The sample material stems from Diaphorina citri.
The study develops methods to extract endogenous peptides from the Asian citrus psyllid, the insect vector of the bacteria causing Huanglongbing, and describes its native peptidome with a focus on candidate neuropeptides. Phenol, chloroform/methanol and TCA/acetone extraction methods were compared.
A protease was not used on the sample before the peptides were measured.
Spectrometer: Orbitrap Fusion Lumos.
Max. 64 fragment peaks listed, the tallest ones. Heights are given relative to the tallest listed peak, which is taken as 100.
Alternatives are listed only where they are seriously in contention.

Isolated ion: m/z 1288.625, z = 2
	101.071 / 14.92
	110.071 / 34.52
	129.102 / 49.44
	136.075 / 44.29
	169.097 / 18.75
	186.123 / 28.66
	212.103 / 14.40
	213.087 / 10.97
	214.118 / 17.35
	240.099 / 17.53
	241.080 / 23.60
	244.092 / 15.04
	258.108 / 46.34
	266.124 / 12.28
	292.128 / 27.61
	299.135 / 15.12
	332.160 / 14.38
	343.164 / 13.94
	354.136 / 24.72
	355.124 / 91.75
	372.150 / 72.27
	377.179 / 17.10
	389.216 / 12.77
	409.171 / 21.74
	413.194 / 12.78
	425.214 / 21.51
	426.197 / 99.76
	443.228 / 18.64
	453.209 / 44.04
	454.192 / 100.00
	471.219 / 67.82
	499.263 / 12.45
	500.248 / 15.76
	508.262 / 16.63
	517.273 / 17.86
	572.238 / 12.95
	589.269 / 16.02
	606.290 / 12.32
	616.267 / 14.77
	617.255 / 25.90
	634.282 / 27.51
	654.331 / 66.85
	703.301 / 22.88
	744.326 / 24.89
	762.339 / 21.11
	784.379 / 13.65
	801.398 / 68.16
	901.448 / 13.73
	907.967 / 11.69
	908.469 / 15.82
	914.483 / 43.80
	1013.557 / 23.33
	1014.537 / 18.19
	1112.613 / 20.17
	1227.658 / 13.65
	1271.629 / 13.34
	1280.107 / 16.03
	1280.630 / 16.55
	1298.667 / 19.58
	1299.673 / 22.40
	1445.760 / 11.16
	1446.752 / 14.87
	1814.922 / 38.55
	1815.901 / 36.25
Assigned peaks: {"a1": 101.071, "imm(H)": 110.071, "imm(Y)": 136.075, "internal NV-CO": 186.123, "internal PN": 212.103, "internal NV": 214.118, "b2-H2O": 240.099, "b2-NH3": 241.080, "internal EN": 244.092, "b2": 258.108, "internal HQ": 266.124, "internal YQ": 292.128, "internal PNS": 299.135, "b3-H2O": 354.136, "b3-NH3": 355.124, "b3": 372.150, "internal NVY": 377.179, "y3": 389.216, "internal FHQ": 413.194, "b4-H2O": 453.209, "b4-NH3": 454.192, "b4": 471.219, "y4-H2O": 499.263, "y4-NH3": 500.248, "internal HQNK": 508.262, "y4": 517.273, "a5": 606.290, "b5-H2O": 616.267, "b5-NH3": 617.255, "b5": 634.282, "y5": 654.331, "b6-H2O": 744.326, "b6": 762.339, "y6-NH3": 784.379, "y6": 801.398, "y16++": 907.967, "y16++ isotope": 908.469, "y7": 914.483, "y8": 1013.557, "y9": 1112.613, "y10": 1227.658, "precursor-NH3++": 1280.107, "y11": 1298.667, "y11 isotope": 1299.673, "y12": 1445.760, "y12 isotope": 1446.752, "y16": 1814.922}
Putative peptide: QENVYQPNSAFADVVIFHQNKQ, 90%
Molecular formula: C115H170N32O36
Explained intensity: 76%
Bonds covered: 15 of 21
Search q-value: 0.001
Residues whose order the peaks leave open: Q1-E2, P7-A10, N20-Q22